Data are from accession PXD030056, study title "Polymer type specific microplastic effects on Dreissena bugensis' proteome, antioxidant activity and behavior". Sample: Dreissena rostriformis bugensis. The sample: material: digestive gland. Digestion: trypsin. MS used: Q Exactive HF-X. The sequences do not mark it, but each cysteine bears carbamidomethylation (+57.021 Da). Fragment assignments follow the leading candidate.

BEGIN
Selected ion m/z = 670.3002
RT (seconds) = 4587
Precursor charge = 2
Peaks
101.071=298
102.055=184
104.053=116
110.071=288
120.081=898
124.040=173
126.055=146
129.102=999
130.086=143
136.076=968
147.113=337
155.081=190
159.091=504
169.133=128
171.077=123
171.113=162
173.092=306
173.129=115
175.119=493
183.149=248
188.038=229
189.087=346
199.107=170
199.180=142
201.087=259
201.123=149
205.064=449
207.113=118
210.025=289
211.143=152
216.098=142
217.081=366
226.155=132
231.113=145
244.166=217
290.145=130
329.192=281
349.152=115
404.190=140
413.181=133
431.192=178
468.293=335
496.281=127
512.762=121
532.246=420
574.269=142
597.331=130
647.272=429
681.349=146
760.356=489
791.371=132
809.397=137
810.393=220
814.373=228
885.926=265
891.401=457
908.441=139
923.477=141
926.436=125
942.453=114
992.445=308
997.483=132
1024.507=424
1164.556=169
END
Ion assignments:
290.15  y_2
404.19  y_3
532.25  y_4
647.27  y_5
760.36  y_6
891.40  y_7
992.45  y_8
201.09  b_2
431.19  b_4-H2O
102.06  a_1
173.09  a_2
101.07  immonium Q
104.05  immonium M
120.08  immonium F
What it could be:
1. EAFTMIDQNRD | 99%
Mods: none; Precursor mass error: -1.2 ppm; Bonds covered: 8 of 10; Source protein: EF-hand domain-containing protein (DPMN_165313, A0A9D4EWM5); Residues the ladder does not order: E1-A2, R10-D11